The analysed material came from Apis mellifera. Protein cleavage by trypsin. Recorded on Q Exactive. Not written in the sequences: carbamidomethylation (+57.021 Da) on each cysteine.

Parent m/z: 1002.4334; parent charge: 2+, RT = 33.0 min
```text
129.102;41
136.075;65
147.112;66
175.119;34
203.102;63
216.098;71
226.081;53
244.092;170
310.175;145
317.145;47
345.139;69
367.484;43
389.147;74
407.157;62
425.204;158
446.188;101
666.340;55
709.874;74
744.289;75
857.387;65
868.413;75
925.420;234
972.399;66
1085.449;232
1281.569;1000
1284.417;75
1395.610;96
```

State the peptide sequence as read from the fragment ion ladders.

The precursor m/z of 1002.4334 at charge 2+ translates to a neutral mass of 2002.852 Da.

Start at 19.018 (water plus a proton) and follow the y series from the C-terminus:
y1 147.112: +128.094 = K
y2 310.175: +163.063 = Y
y3 425.204: +115.029 = D
y5 666.340: +241.136 = a gap that could be L/I + Q
y7 868.413: +202.073 = a gap that could be A + M, or D + S
y8 925.420: +57.007 = G
y9 1085.449: +160.029 = C(+57.02)
y11 1281.569: +196.120 = a gap that could be P + V
y12 1395.610: +114.041 = N
Interval from the last y ion to the full peptide (MH+): 608.25 = an open gap

b series, read from the N-terminus, beginning at a proton (1.007):
b2 203.102: +202.095 = a gap that could be A + M, or T + T
b3 317.145: +114.043 = N
b4 446.188: +129.043 = E

Given the precursor mass, the b ion at 446.188 and the y ion at 1395.610 break bonds that are 163.07 apart: Y

That gives (202.095 Da)NEYN(196.120 Da)CG(202.073 Da)(241.136 Da)DYK; these steps do not settle the rest.

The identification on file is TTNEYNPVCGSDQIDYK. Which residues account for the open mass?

Gap 202.095 -> TT (202.095)
Gap 196.120 -> PV (196.121)
Gap 202.073 -> SD (202.059)
Gap 241.136 -> QI (241.143)
Whole peptide: calculated 2002.858 Da, measured 2002.852.

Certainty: 0.99
Fragment matches:
  1281.57 y11
  925.42 y8
  1085.45 y9
  244.09 int(NE)
  425.20 y3
  310.18 y2
  446.19 b4
  1395.61 y12
  868.41 y7
  389.15 int(NEY-H2O)
  216.10 int(TN)
  345.14 int(TNE)
  147.11 y1
  136.08 imm. Y
  203.10 b2
  407.16 int(NEY)
  666.34 y5
  226.08 int(NE-H2O)
  317.15 b3
  129.10 y1-H2O